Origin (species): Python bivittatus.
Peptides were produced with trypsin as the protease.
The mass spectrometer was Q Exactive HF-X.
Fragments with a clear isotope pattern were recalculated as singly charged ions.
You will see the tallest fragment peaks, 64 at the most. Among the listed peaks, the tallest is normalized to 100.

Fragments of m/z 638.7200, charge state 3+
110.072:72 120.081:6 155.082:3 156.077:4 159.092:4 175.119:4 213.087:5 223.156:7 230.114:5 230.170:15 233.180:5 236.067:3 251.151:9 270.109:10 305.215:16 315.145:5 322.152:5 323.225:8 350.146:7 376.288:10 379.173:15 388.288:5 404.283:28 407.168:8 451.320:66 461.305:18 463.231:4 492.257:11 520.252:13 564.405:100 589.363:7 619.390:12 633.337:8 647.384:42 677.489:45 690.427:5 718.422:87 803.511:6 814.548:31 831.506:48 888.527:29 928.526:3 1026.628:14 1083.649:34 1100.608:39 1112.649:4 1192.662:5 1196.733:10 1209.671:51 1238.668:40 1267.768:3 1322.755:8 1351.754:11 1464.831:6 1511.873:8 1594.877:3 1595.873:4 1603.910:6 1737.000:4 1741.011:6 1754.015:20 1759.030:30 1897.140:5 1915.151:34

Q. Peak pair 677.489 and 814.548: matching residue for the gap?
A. Between the peaks lies a gap of 137.059, matching histidine (H), for which the residue mass is 137.059.

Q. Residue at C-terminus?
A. Residue: lysine (K).

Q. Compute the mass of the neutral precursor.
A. 1913.138 Da, found by subtracting 1.00728 from the m/z and multiplying the difference by 3.

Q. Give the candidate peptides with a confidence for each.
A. {"[+304.2071]-VGWAIGPDHLLK[+304.2071]": 0.99}

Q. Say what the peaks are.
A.
110.072,H immonium
155.082,internal-GP
159.092,W immonium
213.087,internal-PD
223.156,internal-HL-CO
251.151,internal-HL
270.109,internal-GPD
305.215,whole tag
315.145,internal-GWA
350.146,internal-PDH
376.288,a1
404.283,b1
407.168,internal-GPDH
451.320,y1
461.305,b2
463.231,internal-PDHL
564.405,y2
619.390,a3
647.384,b3
677.489,y3
690.427,a4
718.422,b4
803.511,a5
814.548,y4
831.506,b5
888.527,b6
1026.628,y6
1083.649,y7
1100.608,b8
1196.733,y8
1267.768,y9

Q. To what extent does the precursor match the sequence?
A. m/z calculated: 638.7201. Resulting error: -0.1 ppm.

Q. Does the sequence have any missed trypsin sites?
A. No missed cleavages.